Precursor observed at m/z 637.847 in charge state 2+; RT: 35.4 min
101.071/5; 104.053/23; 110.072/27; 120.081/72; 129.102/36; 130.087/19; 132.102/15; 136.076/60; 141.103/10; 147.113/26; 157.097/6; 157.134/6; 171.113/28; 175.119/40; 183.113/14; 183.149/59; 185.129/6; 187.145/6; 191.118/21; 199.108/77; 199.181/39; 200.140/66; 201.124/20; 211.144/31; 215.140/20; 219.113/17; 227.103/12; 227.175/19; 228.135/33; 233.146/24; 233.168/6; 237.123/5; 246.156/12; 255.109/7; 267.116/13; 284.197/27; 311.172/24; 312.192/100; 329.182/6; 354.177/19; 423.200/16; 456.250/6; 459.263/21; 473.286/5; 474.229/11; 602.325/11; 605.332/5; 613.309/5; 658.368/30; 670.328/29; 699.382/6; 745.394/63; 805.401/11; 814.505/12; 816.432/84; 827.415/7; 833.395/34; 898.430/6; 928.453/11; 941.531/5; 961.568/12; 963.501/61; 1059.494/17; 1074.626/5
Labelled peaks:
m/z 175.12: y1 +R
m/z 246.16: y2 +A
m/z 473.29: y4 +NL
m/z 658.37: y6 +GQ
m/z 745.39: y7 +S
m/z 816.43: y8 +A
m/z 963.50: y9 +F
m/z 199.11: b2 +(ac)-GV
m/z 312.19: b3 +L
m/z 459.26: b4 +F
m/z 171.11: a2
m/z 284.20: a3
m/z 157.13: int LA-CO
m/z 185.13: int LA
m/z 191.12: int FA-CO
m/z 200.14: int NL-CO
m/z 219.11: int FA
m/z 228.14: int NL
m/z 101.07: imm. Q
m/z 120.08: imm. F
Assignment: (ac)-GVLFASGQNLAR
Confidence: 0.99
Runners-up: nothing close
Intensity explained: 51%

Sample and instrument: Derived from Homo sapiens. Sample conditions: run type: fraction series; material: post-mortem brain tissue; clinical group: dementia; fraction: ERLIC fraction 04. Cleavage enzyme: trypsin. Tandem mass spectra were obtained by HCD.